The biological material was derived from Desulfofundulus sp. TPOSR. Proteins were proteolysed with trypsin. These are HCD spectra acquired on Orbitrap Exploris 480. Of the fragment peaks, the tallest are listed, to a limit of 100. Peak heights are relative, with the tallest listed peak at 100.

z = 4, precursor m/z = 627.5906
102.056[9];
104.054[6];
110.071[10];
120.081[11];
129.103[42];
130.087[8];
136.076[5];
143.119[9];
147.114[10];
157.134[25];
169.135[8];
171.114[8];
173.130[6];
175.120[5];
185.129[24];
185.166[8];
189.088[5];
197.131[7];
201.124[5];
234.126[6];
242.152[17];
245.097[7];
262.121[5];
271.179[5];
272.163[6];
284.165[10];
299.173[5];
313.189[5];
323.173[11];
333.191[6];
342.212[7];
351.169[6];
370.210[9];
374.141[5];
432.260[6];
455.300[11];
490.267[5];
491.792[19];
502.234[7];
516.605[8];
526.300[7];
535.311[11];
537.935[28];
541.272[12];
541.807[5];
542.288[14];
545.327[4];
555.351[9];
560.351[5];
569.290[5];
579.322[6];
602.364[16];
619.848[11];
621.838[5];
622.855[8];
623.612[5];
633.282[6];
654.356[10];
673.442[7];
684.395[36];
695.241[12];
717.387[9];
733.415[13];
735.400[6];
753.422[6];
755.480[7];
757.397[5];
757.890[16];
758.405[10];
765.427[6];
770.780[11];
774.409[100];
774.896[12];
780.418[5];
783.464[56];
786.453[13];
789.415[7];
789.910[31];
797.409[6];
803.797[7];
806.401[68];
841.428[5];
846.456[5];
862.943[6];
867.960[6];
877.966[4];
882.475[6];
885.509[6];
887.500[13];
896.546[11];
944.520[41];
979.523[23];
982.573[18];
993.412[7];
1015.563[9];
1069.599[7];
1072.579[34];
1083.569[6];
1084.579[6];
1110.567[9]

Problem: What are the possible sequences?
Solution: KIAELEVLPM[Oxidation]EKMPEVIQEHK, 0.90 or KIAELEVLPMEKM[Oxidation]PEVIQEHK, 0.10
Too few site-determining ions to place the modification firmly.

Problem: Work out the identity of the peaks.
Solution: 147.114: y1, 541.272: y4, 654.356: y5, 753.422: y6, 882.475: y7, 979.523: y8, 490.267: y8++, 1110.567: y9, 806.401: y13++, 537.935: y13+++, 862.943: y14++, 555.351: b5, 684.395: b6, 783.464: b7, 896.546: b8, 877.966: b15++, 129.103: y1-H2O, 130.087: y1-NH3, 374.141: internal PM[Oxidation]E, 502.234: internal PM[Oxidation]EK, 102.056: imm(E), 104.054: imm(M), 110.071: imm(H)

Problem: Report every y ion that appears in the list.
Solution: y1, y4, y5, y6, y7, y8, y9, y13 and y14.